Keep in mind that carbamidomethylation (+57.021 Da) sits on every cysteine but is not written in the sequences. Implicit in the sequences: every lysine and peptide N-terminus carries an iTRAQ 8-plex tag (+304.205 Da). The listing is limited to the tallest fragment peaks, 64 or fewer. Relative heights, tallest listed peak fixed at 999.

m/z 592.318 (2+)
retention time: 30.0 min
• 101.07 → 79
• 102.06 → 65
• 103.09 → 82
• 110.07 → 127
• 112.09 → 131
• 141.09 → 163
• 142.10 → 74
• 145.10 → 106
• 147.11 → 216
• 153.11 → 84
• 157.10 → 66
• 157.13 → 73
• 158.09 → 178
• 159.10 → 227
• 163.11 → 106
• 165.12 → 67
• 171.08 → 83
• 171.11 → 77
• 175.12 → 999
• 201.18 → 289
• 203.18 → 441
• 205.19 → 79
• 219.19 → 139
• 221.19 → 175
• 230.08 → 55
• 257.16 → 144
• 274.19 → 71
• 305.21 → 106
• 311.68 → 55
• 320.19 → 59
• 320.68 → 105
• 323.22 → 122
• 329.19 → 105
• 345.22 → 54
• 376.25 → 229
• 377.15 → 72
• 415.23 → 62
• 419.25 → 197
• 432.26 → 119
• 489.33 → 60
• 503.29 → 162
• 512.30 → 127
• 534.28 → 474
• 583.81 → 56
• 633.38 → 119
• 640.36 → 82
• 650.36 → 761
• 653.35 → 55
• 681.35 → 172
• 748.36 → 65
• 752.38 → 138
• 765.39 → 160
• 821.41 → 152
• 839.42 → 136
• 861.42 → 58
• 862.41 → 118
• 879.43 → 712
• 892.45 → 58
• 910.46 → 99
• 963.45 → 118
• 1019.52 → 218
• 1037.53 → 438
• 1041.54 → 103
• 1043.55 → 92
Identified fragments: 175.12: y1 +R; 274.19: y2 +V; 345.22: y3 +A; 432.26: y4 +S; 503.29: y5 +A; 650.36: y6 +F; 765.39: y7 +D; 419.25: b1 +N; 534.28: b2 +D; 681.35: b3 +F; 752.38: b4 +A; 839.42: b5 +S; 910.46: b6 +A; 158.09: y1-NH3; 257.16: y2-NH3; 415.23: y4-NH3; 748.36: y7-NH3; 821.41: b5-H2O; 892.45: b6-H2O; 653.35: a3; 583.81: precursor-NH3^2; 171.11: internal-AV; 112.09: immonium R-NH3
Assignment: NDFASAVR
Posterior probability: 0.99
Mods: only the fixed ones; Calculated mass: 1182.6300 Da; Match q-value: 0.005; Cleavage: one end was not made by the enzyme

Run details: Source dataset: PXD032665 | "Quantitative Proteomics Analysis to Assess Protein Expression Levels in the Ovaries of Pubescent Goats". The analysed material came from Capra hircus. Recorded for this sample: strain: Anhui white goat; material: ovary; itraq mix: prepubertal and pubertal ovaries. Proteins were cut into peptides with trypsin. Data were collected on Q Exactive HF.